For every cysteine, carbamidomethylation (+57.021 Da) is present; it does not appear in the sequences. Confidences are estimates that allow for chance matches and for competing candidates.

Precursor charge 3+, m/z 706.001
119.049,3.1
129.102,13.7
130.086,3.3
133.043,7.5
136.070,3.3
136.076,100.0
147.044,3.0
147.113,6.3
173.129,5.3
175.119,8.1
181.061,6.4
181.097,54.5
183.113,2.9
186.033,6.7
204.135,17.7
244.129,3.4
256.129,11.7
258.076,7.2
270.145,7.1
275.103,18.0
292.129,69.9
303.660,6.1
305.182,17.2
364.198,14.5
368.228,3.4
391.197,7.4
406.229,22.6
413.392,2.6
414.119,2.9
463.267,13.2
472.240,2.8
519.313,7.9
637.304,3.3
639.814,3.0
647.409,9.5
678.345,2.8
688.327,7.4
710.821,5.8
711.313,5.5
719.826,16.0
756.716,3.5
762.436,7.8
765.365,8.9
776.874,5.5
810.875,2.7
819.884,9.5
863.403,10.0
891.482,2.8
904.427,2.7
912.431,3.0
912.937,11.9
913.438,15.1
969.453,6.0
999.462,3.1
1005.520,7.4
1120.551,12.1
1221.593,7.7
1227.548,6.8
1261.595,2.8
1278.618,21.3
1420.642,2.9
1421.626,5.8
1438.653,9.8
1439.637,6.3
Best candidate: YQVSSLCGTDNEDKITTGK, secure
PTMs: only the fixed ones
Elemental formula: C87H142N24O35S
Matched intensity: 68%
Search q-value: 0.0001
Protein match: Zinc finger MYM-type protein 2 (ZMYM2, Q9UBW7)
Observed mass: 2114.981 Da
Fragment matches:
129.10  y1-H2O
130.09  y1-NH3
133.04  Imm-C(cam)
136.08  Imm-Y
147.11  y1
204.14  y2
244.13  DK internal
275.10  b2-NH3
292.13  b2
305.18  y3
391.20  b3
406.23  y4
519.31  y5
639.81  y12^2
647.41  y6
678.35  b6
710.82  y13-H2O^2
711.31  y13-NH3^2
719.83  y13^2
762.44  y7
810.88  y15-H2O^2
819.88  y15^2
863.40  y16^2
891.48  y8
904.43  y17-NH3^2
912.94  y17^2
913.44  y17^2 isotope
1005.52  y9
1120.55  y10
1221.59  y11
1261.60  y12-NH3
1278.62  y12
1420.64  y13-H2O
1421.63  y13-NH3
1438.65  y13

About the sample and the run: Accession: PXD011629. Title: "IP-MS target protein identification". Experimental condition: material: SDS-PAGE gel band of immunoprecipitate; treatment: immunoprecipitation with monoclonal antibody; extract: antibody pull-down, in-gel digest. Enzyme: trypsin. Dissociation method: HCD.